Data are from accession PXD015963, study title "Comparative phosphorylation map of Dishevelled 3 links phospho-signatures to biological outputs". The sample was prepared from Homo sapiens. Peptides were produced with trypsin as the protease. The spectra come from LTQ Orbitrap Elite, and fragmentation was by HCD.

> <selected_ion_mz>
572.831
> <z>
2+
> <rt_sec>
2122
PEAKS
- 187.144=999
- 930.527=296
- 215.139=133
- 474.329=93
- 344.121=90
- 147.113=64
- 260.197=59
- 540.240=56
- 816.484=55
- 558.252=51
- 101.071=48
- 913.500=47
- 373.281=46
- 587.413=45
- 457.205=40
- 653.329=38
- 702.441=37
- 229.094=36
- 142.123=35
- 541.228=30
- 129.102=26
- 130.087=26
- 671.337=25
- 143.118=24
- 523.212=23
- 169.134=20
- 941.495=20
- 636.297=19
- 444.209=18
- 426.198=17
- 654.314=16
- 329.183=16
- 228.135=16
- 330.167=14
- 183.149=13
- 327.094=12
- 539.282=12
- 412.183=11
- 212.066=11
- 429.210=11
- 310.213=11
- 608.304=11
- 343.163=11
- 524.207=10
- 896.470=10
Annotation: 147.11 is y1 +K | 260.20 is y2 +L | 373.28 is y3 +L | 474.33 is y4 +T | 587.41 is y5 +I | 702.44 is y6 +D | 816.48 is y7 +N | 930.53 is y8 +N | 215.14 is b2 +TI | 329.18 is b3 +N | 558.25 is b5 +ND | 671.34 is b6 +I | 129.10 is y1-H2O | 130.09 is y1-NH3 | 913.50 is y8-NH3 | 426.20 is b4-NH3 | 540.24 is b5-H2O | 541.23 is b5-NH3 | 653.33 is b6-H2O | 654.31 is b6-NH3 | 187.14 is a2 | 228.14 is int. IN | 229.09 is int. NN | 330.17 is int. DIT | 343.16 is int. NDI | 344.12 is int. NND | 444.21 is int. NDIT | 457.21 is int. INND
Assignment: TINNDITLLK
Conf.: confident, 99%
Molecular formula: C50H89N13O17 | Calculated monoisotopic mass: 1143.6499 Da | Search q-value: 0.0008 | Cleavage: one end was not made by the enzyme